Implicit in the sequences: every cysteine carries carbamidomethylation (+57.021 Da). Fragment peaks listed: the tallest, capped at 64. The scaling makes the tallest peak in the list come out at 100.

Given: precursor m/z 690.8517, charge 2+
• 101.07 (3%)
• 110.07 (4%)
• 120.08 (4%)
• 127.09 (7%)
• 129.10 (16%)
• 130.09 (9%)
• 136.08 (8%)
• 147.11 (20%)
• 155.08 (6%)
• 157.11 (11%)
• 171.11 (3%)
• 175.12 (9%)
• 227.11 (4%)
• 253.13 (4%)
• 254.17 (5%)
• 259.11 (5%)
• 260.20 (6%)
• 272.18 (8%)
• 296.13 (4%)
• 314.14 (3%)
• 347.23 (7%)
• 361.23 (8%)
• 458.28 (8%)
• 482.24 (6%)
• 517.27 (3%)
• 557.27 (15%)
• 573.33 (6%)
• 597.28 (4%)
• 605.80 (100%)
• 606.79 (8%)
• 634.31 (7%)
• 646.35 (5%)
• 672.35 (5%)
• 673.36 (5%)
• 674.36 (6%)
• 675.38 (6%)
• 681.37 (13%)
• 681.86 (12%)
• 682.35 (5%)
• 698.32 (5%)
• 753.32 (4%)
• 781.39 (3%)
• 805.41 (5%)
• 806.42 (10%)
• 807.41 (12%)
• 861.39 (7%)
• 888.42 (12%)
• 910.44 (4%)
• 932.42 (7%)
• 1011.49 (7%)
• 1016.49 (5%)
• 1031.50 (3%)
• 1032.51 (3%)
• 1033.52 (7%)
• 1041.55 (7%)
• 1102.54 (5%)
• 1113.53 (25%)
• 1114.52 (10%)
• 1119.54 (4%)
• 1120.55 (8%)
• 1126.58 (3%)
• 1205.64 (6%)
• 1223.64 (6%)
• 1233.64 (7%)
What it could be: {"LGPPQGEEDSVPR": "99%"}
Elemental formula: C58H93N17O22 | Calculated monoisotopic mass: 1379.6681 Da | Error: +15.0 ppm | Matched intensity: 37% | Cleavages seen: 7 of 12 | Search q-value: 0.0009 | Protein match: DNA-dependent protein kinase catalytic subunit (PRKDC, P78527) | Residues: 2108-2120 | Measured neutral mass: 1379.689 Da | Peptide ends: one end was not made by the enzyme | Stretches of unproven order: P4-Q5, G6-D9, S10-V11
Fragment assignments:
• 101.07 (3%) "immonium Q"
• 110.07 (4%) "?"
• 120.08 (4%) "?"
• 127.09 (7%) "?"
• 129.10 (16%) "?"
• 130.09 (9%) "?"
• 136.08 (8%) "?"
• 147.11 (20%) "?"
• 155.08 (6%) "?"
• 157.11 (11%) "y1-18"
• 171.11 (3%) "b2"
• 175.12 (9%) "y1"
• 227.11 (4%) "?"
• 253.13 (4%) "?"
• 254.17 (5%) "?"
• 259.11 (5%) "?"
• 260.20 (6%) "?"
• 272.18 (8%) "y2"
• 296.13 (4%) "?"
• 314.14 (3%) "?"
• 347.23 (7%) "?"
• 361.23 (8%) "?"
• 458.28 (8%) "y4"
• 482.24 (6%) "?"
• 517.27 (3%) "?"
• 557.27 (15%) "y10(2+)"
• 573.33 (6%) "?"
• 597.28 (4%) "?"
• 605.80 (100%) "y11(2+)"
• 606.79 (8%) "?"
• 634.31 (7%) "y12(2+)"
• 646.35 (5%) "?"
• 672.35 (5%) "?"
• 673.36 (5%) "?"
• 674.36 (6%) "?"
• 675.38 (6%) "?"
• 681.37 (13%) "?"
• 681.86 (12%) "?"
• 682.35 (5%) "?"
• 698.32 (5%) "?"
• 753.32 (4%) "?"
• 781.39 (3%) "?"
• 805.41 (5%) "?"
• 806.42 (10%) "?"
• 807.41 (12%) "?"
• 861.39 (7%) "?"
• 888.42 (12%) "y8"
• 910.44 (4%) "?"
• 932.42 (7%) "?"
• 1011.49 (7%) "?"
• 1016.49 (5%) "?"
• 1031.50 (3%) "?"
• 1032.51 (3%) "?"
• 1033.52 (7%) "?"
• 1041.55 (7%) "?"
• 1102.54 (5%) "?"
• 1113.53 (25%) "y10"
• 1114.52 (10%) "?"
• 1119.54 (4%) "?"
• 1120.55 (8%) "?"
• 1126.58 (3%) "?"
• 1205.64 (6%) "?"
• 1223.64 (6%) "?"
• 1233.64 (7%) "?"

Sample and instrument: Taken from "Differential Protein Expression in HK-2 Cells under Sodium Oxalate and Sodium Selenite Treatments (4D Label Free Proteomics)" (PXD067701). The sample was prepared from Homo sapiens. Conditions of this sample: strain: HK-2; material: cells; treatment: sodium oxalate. Proteolytic enzyme: trypsin. The instrument was Q Exactive, and the fragmentation method was HCD.